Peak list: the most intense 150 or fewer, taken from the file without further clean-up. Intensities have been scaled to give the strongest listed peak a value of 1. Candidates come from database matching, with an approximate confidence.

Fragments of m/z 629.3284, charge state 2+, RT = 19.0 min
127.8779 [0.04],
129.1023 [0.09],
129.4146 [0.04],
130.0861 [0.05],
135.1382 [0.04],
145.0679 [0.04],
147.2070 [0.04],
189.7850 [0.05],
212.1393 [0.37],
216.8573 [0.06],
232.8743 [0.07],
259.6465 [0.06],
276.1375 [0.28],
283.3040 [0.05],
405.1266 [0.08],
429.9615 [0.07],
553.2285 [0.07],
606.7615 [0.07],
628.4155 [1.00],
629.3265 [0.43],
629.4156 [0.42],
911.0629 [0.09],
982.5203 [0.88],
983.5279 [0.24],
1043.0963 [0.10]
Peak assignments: y1-18 at 129.1023, y1-17 at 130.0861, b2-64 at 212.1393, b2 at 276.1375, int PGDGPE at 553.2285, precursor^2+ at 629.3265, y10 at 982.5203, y10 M+1 at 983.5279
Peptide call: M[Oxidation]KPGDGPEVLAK (confidence 60%); something unlisted (confidence 40%)

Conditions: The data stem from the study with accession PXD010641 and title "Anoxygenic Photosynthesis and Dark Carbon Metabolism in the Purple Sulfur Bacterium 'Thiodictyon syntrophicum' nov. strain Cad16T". Organism(s): Candidatus Thiodictyon syntrophicum str. Cad16. Cleaved with trypsin. Precursors were fragmented using HCD; instrument: Q Exactive.